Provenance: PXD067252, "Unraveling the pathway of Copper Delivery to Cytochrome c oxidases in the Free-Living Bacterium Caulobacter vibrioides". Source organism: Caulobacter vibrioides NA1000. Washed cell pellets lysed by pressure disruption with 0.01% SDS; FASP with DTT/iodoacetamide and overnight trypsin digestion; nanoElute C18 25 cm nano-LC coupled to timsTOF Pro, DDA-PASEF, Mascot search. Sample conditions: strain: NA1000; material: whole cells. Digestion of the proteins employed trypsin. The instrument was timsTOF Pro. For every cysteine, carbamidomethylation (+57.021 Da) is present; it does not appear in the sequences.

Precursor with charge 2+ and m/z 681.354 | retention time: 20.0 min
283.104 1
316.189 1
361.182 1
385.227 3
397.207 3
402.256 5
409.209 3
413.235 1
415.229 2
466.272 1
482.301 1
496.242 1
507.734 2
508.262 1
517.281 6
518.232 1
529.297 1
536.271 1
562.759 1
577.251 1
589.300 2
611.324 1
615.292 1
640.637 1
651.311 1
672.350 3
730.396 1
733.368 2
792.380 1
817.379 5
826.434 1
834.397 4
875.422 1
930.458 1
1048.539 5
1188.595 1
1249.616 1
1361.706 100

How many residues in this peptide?
Peptide length = 12 residues.

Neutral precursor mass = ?
1360.693 Da, found by subtracting 1.00728 from the m/z and multiplying the difference by 2.

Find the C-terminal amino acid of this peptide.
Arginine (R).

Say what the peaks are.
y3 = 402.256, y4 = 517.281, y6 = 733.368, y7 = 834.397, y9 = 1048.539, y10^2 = 589.300, b7 = 730.396, y3-NH3 = 385.227, y5-NH3 = 615.292, y7-NH3 = 817.379, y8-NH3 = 930.458, b4-H2O = 397.207, precursor-H2O^2 = 672.350, precursor = 1361.706

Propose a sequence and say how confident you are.
IAETLTTDDARR
How sure: 0.99

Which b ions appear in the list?
b7.

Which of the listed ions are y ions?
y3, y4, y6, y7, y9 and y10.

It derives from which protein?
tRNA N6-adenosine threonylcarbamoyltransferase (tsaD, Q9ABZ9), residues 232 to 243.

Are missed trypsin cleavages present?
1 (after R11).